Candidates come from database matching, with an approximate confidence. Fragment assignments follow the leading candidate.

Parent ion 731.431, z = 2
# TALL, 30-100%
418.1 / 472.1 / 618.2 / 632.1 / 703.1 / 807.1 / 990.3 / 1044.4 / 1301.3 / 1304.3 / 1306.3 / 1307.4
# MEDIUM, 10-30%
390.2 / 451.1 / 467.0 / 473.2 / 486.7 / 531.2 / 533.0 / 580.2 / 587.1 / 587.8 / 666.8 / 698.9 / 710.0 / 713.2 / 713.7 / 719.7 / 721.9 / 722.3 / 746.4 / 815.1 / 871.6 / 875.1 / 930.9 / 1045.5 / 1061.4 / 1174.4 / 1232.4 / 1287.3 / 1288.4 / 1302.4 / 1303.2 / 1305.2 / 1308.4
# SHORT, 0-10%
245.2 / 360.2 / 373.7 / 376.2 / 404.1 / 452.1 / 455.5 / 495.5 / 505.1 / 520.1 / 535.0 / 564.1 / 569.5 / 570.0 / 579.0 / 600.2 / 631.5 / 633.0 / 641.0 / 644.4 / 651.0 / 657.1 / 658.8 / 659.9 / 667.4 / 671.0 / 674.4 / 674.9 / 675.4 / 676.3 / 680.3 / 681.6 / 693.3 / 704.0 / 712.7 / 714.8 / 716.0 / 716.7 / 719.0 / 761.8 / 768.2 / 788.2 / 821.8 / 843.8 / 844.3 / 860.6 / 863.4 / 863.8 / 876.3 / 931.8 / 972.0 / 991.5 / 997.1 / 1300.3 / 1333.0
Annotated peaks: 472.1 -> y4 | 587.1 -> y5 +D | 844.3 -> y8 +GAE | 1044.4 -> y10 +LS | 418.1 -> b1 +[TMTpro]-L | 531.2 -> b2 +L | 618.2 -> b3 +S | 746.4 -> b5 +GA | 990.3 -> b7 +ED | 1061.4 -> b8 +A | 1174.4 -> b9 +L | 570.0 -> y5-NH3 | 600.2 -> b3-H2O | 390.2 -> a1 | 722.3 -> precursor-H2O++ | 473.2 -> y4 13C | 991.5 -> b7 13C | 1045.5 -> y10 13C
Candidate peptides:
1. [TMTpro]-LLSGAEDALLR (99%)
Modified residues: a TMTpro tag on the N-terminus | Formula: C58[13C]7H113N15[15N]2O20 | Explained intensity: 33% | Bond coverage: 8 of 10 | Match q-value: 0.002 | Observed mass: 1460.847 Da

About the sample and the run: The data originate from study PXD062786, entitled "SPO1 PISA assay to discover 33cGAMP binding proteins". Species sampled: Bacillus phage SPO1. The study asks which proteins in Bacillus phage SPO1-infected cell lysate bind the bacterial immune signal 3′3′-cGAMP, as part of discovering the anti-CBASS protein Acb4. Lysates were incubated with buffer, 3′3′-cGAMP or 3′3′-cGG, heated across a temperature gradient, and the soluble proteins were compared by TMT-multiplexed proteome integral solubility alteration (PISA) proteomics. The digestion used trypsin. For these measurements the instrument was Orbitrap Eclipse and fragmentation was done by CID. Low-resolution MS/MS; allow 0.5 m/z on fragment masses.